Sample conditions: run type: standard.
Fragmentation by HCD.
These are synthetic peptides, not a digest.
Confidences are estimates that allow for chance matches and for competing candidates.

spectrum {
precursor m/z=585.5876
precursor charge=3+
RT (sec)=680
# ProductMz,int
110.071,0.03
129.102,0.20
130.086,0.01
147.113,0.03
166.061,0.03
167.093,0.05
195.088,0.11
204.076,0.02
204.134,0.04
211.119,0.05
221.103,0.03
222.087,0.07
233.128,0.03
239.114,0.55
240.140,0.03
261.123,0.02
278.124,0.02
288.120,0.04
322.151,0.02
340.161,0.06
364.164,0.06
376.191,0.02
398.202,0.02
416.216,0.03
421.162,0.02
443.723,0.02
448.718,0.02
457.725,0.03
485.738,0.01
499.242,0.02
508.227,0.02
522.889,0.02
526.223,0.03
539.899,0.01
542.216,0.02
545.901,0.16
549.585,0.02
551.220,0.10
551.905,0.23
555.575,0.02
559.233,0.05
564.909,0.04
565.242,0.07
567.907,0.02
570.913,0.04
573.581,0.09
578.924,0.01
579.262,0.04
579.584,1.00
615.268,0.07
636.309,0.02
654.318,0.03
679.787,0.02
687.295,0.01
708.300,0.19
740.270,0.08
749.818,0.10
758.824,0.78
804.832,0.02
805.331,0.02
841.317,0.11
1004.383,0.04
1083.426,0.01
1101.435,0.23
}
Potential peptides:
- THTGEKPYTC(+57.02)SEC(+57.02)GK (confident, 99%)
Calculated mass: 1753.7400 Da
Precursor error: +0.6 ppm
Share of listed intensity explained: 82%
Backbone bonds with an ion: 12 of 14
Stretches of unproven order: C10-E12
Fragment ions: 147.113 (y1); 204.134 (y2); 364.164 (y3); 740.270 (y6); 841.317 (y7); 421.162 (y7++); 1004.383 (y8); 1101.435 (y9); 551.220 (y9++); 615.268 (y10++); 679.787 (y11++); 708.300 (y12++); 758.824 (y13++); 551.905 (y14+++); 239.114 (b2); 340.161 (b3); 526.223 (b5); 654.318 (b6); 376.191 (b7++); 457.725 (b8++); 129.102 (y1-H2O); 130.086 (y1-NH3); 1083.426 (y9-H2O); 542.216 (y9-H2O++); 749.818 (y13-H2O++); 221.103 (b2-H2O); 322.151 (b3-H2O); 636.309 (b6-H2O); 448.718 (b8-H2O++); 499.242 (b9-H2O++); 579.262 (b10-H2O++); 687.295 (b12-H2O++); 211.119 (a2); 579.584 (prec-H2O+++); 233.128 (int(PY-CO)); 261.123 (int(PY)); 288.120 (int(TGE)); 416.216 (int(TGEK)); 110.071 (imm H)